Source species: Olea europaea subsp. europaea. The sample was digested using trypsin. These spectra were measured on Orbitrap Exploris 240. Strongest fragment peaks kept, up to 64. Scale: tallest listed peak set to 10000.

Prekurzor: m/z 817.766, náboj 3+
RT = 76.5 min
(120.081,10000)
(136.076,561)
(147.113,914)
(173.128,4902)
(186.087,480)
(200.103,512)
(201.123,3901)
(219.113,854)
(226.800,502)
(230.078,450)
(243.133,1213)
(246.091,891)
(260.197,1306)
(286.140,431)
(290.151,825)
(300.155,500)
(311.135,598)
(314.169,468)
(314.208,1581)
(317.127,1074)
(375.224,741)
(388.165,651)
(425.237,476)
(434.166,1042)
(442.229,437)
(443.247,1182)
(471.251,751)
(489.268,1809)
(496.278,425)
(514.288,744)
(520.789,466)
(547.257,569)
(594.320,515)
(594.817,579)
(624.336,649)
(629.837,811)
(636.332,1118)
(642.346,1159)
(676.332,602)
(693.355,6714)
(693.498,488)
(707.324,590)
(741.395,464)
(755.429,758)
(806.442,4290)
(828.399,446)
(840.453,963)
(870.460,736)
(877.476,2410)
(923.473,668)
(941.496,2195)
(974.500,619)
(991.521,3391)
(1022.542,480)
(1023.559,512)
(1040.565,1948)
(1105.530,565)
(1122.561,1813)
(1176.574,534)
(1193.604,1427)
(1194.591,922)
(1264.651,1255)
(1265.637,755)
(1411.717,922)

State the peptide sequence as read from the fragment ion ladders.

The precursor ion (m/z 817.766, charge 3+) has a neutral mass of 2450.276 Da.

y series, reading in from the C-terminus, initial value water plus a proton (19.018):
y1 147.113: +128.095 = K
y2 260.197: +113.084 = L/I
y3 375.224: +115.027 = D
y4 489.268: +114.044 = N
y5 636.332: +147.064 = F
y6 693.355: +57.023 = G
y7 806.442: +113.087 = L/I
y8 877.476: +71.034 = A
y9 991.521: +114.045 = N
y10 1122.561: +131.040 = M
y11 1193.604: +71.043 = A
y12 1264.651: +71.047 = A
y13 1411.717: +147.066 = F
Whole peptide (MH+) minus the last y ion: 1039.57 = a gap (residues unknown)

Reading the b ions from the N-terminus, with a proton (1.007) as the start:
b2 201.123: +200.116 = a gap consistent with L/I + S, or T + V
b3 314.208: +113.085 = L/I
b4 443.247: +129.039 = E
b5 514.288: +71.041 = A
b6 642.346: +128.058 = Q
b7 755.429: +113.083 = L/I
b8 870.460: +115.031 = D
b9 941.496: +71.036 = A
b10 1040.565: +99.069 = V

Together the steps give [gap 200.116]LEAQLDAVFAAMNALGFNDLK, with each open stretch written as its mass. L stands for leucine or isoleucine, which have the same mass.

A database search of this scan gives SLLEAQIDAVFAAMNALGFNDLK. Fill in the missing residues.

Gap 200.116 -> SL (200.116)
Peptide mass: 2450.252 Da (calculated).

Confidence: 90%
Peak identities: {"120.081": "imm. F", "693.355": "y6", "173.128": "a2", "806.442": "y7", "201.123": "b2", "991.521": "y9", "877.476": "y8", "941.496": "b9", "1040.565": "b10", "1122.561": "y10", "489.268": "y4", "314.208": "b3", "1193.604": "y11", "260.197": "y2", "1264.651": "y12", "243.133": "internal LE", "443.247": "b4", "642.346": "b6", "636.332": "y5", "317.127": "internal AMN", "434.166": "internal GFND", "1411.717": "y13", "147.113": "y1", "246.091": "internal MN", "219.113": "internal FA", "290.151": "internal FAA", "755.429": "b7", "471.251": "y4-H2O", "514.288": "b5", "375.224": "y3", "870.460": "b8", "923.473": "b9-H2O", "388.165": "internal AAMN", "624.336": "b6-H2O", "974.500": "y9-NH3", "676.332": "y6-NH3", "1105.530": "y10-NH3", "1176.574": "y11-NH3", "200.103": "internal AQ", "300.155": "internal IDA", "186.087": "internal NA", "1022.542": "b10-H2O", "425.237": "b4-H2O", "230.078": "internal ND", "442.229": "internal LEAQ", "286.140": "internal DAV", "496.278": "b5-H2O"}